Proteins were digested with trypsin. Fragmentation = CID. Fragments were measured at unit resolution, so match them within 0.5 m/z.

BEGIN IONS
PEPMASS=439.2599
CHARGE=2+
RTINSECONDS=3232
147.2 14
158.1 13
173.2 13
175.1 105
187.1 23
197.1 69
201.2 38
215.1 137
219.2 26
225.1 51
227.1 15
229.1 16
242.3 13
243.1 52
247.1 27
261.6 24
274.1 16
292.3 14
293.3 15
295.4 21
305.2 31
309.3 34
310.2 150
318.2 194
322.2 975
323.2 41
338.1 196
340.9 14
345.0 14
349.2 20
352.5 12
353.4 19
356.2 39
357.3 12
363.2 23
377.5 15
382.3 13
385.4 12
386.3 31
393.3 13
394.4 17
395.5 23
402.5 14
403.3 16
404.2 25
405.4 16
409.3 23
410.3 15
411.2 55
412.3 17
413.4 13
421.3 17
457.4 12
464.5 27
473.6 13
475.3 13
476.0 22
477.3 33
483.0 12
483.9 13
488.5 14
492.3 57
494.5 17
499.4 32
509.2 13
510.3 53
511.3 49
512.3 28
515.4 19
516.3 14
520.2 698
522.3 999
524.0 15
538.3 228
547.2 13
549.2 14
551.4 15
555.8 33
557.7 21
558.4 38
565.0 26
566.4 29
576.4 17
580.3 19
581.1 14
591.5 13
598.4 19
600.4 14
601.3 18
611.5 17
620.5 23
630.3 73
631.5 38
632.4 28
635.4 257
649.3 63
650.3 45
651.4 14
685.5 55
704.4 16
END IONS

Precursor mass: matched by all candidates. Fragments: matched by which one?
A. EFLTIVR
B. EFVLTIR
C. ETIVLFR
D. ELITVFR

Option D, ELITVFR.

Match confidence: 95%
Fragment matches:
| m/z | ion |
|---|---|
| 175.1 | y1 |
| 215.1 | a2 |
| 225.1 | b2-H2O |
| 243.1 | b2 |
| 305.2 | y2-NH3 |
| 318.2 | y5²⁺ |
| 322.2 | y2 |
| 338.1 | b3-H2O |
| 356.2 | b3 |
| 357.3 | b3 isotope |
| 404.2 | y3-NH3 |
| 522.3 | y4 |
| 538.3 | b5-H2O |
| 635.4 | y5 |
| 685.5 | b6-H2O |